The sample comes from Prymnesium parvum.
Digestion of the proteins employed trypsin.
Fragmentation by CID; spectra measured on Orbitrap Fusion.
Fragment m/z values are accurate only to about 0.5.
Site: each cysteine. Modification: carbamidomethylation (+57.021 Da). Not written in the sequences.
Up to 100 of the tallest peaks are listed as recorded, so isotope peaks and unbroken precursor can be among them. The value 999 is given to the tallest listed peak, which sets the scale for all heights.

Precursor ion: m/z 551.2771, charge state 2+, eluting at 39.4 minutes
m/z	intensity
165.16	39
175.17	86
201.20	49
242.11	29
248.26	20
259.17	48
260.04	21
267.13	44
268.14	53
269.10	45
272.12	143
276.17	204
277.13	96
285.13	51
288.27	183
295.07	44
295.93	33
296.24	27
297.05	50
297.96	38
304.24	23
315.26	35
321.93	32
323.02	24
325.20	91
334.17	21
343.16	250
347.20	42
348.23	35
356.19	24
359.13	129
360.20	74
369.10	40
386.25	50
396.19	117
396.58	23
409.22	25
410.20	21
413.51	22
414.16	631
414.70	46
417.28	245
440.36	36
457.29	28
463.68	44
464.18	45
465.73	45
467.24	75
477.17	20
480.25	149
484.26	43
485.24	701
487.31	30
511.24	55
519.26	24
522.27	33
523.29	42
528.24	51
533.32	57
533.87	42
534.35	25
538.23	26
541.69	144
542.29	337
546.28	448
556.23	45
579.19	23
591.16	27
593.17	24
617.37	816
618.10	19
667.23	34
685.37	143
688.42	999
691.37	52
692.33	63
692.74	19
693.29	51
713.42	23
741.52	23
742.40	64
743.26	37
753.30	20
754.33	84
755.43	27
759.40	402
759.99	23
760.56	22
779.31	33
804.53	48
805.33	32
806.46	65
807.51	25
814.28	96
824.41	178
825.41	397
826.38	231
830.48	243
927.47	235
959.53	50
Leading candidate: AAEAAAAEELR (prob. 99%)
PTMs: none
Chemical formula: C45H76N14O18
Theoretical neutral mass: 1100.5462 Da
Bonds covered: 9 of 10
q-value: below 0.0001
Protein match: Centrosomal protein of 162 kDa (AB1Y20_020749, A0AB34JYA7)
Identified fragments: 175.17 y1, 288.27 y2, 417.28 y3, 546.28 y4, 617.37 y5, 688.42 y6, 759.40 y7, 830.48 y8, 959.53 y9, 480.25 y9++, 272.12 b3, 343.16 b4, 414.16 b5, 485.24 b6, 556.23 b7, 685.37 b8, 814.28 b9, 927.47 b10, 742.40 y7-NH3, 325.20 b4-H2O, 396.19 b5-H2O, 467.24 b6-H2O, 538.23 b7-H2O, 315.26 a4, 542.29 precursor-H2O++, 743.26 y7-NH3 isotope